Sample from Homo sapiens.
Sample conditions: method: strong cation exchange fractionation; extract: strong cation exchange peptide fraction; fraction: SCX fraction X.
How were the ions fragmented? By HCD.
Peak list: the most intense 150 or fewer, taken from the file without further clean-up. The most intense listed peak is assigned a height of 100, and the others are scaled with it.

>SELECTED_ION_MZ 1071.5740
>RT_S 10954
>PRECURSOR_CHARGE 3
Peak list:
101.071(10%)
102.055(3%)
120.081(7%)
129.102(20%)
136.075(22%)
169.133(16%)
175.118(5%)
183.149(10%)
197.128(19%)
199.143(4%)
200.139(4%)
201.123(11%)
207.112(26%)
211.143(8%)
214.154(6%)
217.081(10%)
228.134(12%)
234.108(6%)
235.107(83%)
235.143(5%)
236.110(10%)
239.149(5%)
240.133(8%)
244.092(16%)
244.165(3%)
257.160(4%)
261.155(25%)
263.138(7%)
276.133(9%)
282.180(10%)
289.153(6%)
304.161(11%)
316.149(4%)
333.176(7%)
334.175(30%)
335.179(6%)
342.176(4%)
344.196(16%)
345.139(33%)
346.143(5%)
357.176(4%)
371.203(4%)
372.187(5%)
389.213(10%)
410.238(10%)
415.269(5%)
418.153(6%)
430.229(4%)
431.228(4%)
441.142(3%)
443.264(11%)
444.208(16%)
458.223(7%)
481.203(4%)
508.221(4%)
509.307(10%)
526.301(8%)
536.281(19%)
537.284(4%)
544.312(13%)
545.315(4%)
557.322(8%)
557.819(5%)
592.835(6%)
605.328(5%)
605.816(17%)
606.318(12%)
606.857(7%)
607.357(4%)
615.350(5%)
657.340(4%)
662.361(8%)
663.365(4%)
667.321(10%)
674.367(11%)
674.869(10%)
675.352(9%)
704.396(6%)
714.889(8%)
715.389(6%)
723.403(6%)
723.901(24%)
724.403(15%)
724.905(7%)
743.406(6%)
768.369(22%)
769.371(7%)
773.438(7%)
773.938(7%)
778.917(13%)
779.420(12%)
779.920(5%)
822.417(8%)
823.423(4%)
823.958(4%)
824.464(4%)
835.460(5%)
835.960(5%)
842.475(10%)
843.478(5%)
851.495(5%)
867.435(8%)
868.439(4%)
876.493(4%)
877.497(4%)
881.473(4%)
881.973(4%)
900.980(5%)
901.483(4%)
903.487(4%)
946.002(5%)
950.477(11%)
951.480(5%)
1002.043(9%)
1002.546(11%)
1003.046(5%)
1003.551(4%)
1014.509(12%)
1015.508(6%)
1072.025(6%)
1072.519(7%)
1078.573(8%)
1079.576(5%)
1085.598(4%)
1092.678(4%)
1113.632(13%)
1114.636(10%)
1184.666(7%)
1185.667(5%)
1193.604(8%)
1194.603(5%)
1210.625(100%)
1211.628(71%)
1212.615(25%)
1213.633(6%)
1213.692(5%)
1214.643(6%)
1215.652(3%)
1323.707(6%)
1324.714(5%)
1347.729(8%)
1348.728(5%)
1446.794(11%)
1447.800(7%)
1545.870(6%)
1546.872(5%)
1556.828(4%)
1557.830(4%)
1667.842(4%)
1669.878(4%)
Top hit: AYVPIAQVKDVYVVTDQIPVFVTMFQKN (confidence 0.99)
Chemical formula: C151H234N34O41S | Monoisotopic mass: 3211.6991 Da | Error: +0.3 ppm | Bond coverage: 23 of 27 | Protein's organism: Homo sapiens | Residues whose order the peaks leave open: A1-Y2, K9-D10, P19-V20, K27-N28
Matched peaks: 1210.625 -> y10 | 235.107 -> b2 | 1211.628 -> y10 M+1 | 345.139 -> TDQ internal | 334.175 -> b3 | 207.112 -> a2 | 261.155 -> y2 | 723.901 -> b13++ | 136.075 -> imm. Y | 768.369 -> y6 | 536.281 -> y4 | 197.128 -> VP internal | 605.816 -> y10++ | 344.196 -> PVF internal | 444.208 -> VTDQ internal | 169.133 -> VP-CO internal | 244.092 -> DQ internal | 724.403 -> b13++ M+1 | 544.312 -> b5 | 606.318 -> y10++ M+1 | 1014.509 -> y8 | 228.134 -> QV internal | 201.123 -> VT internal | 1002.546 -> b18++ M+1 | 674.367 -> b12++ | 443.264 -> PVFV internal | 1446.794 -> b13 | 183.149 -> PI-CO internal | 236.110 -> b2 M+1 | 101.071 -> imm. Q | 509.307 -> PIAQV internal | 667.321 -> y5 | 217.081 -> TD internal | 842.475 -> b8 | 410.238 -> PIAQ internal | 282.180 -> PIA internal | 389.213 -> y3 | 674.869 -> b12++ M+1 | 276.133 -> FQ internal | 675.352 -> PVFVTM internal | 1002.043 -> b18++ | 662.361 -> y11++ | 714.889 -> b13-H2O++ | 211.143 -> PI internal | 867.435 -> y7 | 526.301 -> b5-H2O | 1193.604 -> y10-NH3 | 1347.729 -> b12 | 1184.666 -> b11 | 769.371 -> y6 M+1 | 773.938 -> b14++ M+1 | 773.438 -> b14++ | 1447.800 -> b13 M+1 | 724.905 -> b13++ M+2 | 120.081 -> imm. F | 263.138 -> YV internal | 458.223 -> TDQI internal | 743.406 -> b7 | 715.389 -> b13-H2O++ M+1 | 1323.707 -> y11 | 592.835 -> b11++ | 335.179 -> b3 M+1 | 1545.870 -> b14 | 1015.508 -> y8 M+1 | 1348.728 -> b12 M+1 | 1185.667 -> b11 M+1 | 1003.046 -> b18++ M+2 | 843.478 -> b8 M+1 | 372.187 -> y3-NH3 | 1546.872 -> b14 M+1 | 1324.714 -> y11 M+1 | 346.143 -> TDQ internal M+1 | 615.350 -> b6 | 1194.603 -> y10-NH3 M+1 | 235.143 -> YV-CO internal | 257.160 -> QK internal | 371.203 -> y3-H2O | 823.958 -> b15++ | 537.284 -> y4 M+1 | 868.439 -> y7 M+1 | 431.228 -> b4 | 357.176 -> DQI internal | 1085.598 -> b10 | 545.315 -> b5 M+1 | 200.139 -> QV-CO internal | 881.973 -> b16++ M+1 | 508.221 -> TMFQ internal | 881.473 -> b16++ | 316.149 -> VTD internal | 1667.842 -> y14 | 824.464 -> b15++ M+1 | 1003.551 -> b18++ M+3 | 199.143 -> VV internal